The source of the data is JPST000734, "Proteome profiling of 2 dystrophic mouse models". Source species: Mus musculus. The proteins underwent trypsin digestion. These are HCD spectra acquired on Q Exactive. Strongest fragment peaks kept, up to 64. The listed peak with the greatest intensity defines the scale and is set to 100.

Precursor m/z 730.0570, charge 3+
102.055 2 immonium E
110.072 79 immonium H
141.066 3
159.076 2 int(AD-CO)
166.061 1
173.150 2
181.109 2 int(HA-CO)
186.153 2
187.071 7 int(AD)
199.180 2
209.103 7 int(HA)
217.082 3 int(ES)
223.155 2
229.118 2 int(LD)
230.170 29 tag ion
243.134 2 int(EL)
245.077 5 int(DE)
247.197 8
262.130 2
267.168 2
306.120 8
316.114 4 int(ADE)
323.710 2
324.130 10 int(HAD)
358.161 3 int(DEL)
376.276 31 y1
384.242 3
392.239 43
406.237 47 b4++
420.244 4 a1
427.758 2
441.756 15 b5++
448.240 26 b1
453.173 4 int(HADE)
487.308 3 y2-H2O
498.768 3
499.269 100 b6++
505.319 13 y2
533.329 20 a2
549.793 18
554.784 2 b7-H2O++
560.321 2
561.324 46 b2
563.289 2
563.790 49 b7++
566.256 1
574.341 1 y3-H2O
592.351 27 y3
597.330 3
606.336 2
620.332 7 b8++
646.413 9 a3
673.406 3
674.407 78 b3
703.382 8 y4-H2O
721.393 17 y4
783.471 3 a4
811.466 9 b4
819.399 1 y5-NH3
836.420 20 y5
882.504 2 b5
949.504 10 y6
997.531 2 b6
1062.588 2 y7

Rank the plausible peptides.
(tmt)-W(diox)IIHADELLDESEK(tmt)
P(correct): 90%

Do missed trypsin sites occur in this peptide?
Zero missed sites.

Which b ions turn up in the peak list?
b1, b2, b3, b4, b5, b6, b7 and b8.